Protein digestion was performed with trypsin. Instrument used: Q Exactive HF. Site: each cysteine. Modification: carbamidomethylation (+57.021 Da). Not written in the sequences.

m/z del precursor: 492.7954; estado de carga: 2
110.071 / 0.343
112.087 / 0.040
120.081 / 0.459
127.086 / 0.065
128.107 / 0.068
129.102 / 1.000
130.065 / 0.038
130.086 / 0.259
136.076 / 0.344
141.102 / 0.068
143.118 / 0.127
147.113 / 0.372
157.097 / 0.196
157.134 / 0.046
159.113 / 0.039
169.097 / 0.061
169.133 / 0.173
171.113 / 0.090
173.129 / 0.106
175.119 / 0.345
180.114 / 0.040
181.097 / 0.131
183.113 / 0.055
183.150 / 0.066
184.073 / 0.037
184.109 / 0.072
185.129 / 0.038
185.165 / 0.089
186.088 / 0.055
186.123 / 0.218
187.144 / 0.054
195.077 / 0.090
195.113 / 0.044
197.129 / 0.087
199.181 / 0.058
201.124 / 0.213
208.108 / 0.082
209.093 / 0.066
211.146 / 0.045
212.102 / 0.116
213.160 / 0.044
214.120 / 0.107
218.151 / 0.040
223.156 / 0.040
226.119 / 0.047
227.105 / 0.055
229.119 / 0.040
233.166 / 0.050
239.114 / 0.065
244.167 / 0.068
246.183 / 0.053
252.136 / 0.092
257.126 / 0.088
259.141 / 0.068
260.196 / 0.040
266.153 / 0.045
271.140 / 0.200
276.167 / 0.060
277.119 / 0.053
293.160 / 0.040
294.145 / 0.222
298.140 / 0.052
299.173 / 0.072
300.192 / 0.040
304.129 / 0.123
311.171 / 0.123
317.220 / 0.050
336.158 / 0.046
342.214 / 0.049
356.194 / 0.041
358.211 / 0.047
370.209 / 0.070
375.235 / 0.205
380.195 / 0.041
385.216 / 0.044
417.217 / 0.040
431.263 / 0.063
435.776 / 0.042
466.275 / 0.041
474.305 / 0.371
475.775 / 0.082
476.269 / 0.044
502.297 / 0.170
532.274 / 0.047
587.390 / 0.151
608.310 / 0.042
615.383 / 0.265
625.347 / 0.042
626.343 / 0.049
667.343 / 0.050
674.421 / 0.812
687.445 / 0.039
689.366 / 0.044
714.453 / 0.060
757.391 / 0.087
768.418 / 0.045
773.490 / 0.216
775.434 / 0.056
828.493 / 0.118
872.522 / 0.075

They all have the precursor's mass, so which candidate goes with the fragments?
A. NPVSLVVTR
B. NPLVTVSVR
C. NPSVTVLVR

The answer is NPVSLVVTR, option A.

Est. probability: 0.99
Peaks accounted for: 175.119 -> y1+, 276.167 -> y2+, 375.235 -> y3+, 474.305 -> y4+, 587.390 -> y5+, 674.421 -> y6+, 773.490 -> y7+, 435.776 -> y8++, 212.102 -> b2+, 311.171 -> b3+, 259.141 -> y2-NH3+, 358.211 -> y3-NH3+, 195.077 -> b2-NH3+, 293.160 -> b3-H2O+, 294.145 -> b3-NH3+, 380.195 -> b4-H2O+, 184.109 -> a2+, 300.192 -> internal-VSL, 112.087 -> imm(R-NH3)